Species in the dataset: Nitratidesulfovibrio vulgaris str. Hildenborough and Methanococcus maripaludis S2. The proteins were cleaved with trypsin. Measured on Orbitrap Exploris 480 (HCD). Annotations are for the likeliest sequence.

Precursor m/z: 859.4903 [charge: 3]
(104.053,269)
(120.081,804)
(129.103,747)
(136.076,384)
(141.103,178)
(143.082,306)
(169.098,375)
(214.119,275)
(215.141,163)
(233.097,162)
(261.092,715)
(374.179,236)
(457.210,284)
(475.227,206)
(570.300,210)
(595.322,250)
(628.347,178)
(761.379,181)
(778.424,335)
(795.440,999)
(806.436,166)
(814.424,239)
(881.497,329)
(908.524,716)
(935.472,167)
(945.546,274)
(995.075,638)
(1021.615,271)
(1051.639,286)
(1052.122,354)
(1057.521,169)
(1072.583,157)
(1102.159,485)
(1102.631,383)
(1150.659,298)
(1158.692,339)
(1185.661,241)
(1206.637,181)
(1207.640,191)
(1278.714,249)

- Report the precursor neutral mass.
  2575.449 Da = 3 × (m/z − 1.00728).

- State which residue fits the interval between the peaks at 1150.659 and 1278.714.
  Spacing 128.055 -> glutamine (Q), residue mass 128.059.

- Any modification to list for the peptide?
  No, there is none to report.

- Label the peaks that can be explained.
  104.053: immonium M, 129.103: y_1-H2O, 136.076: immonium Y, 215.141: int(LT), 233.097: a_2, 261.092: b_2, 374.179: b_3, 457.210: b_4-H2O, 475.227: b_4, 570.300: b_5-H2O, 595.322: y_4, 778.424: b_13 2+, 795.440: y_6, 881.497: y_14 2+, 908.524: y_7, 945.546: y_15 2+, 995.075: y_16 2+, 1021.615: y_8, 1051.639: y_17 2+, 1072.583: b_9, 1102.159: y_18 2+, 1150.659: y_9, 1158.692: y_19 2+, 1185.661: b_10, 1278.714: y_10

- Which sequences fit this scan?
    MELTIVQKEILQELISIYREK	99%

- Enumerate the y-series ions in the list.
  y4, y6, y7, y8, y9, y10, y14, y15, y16, y17, y18 and y19.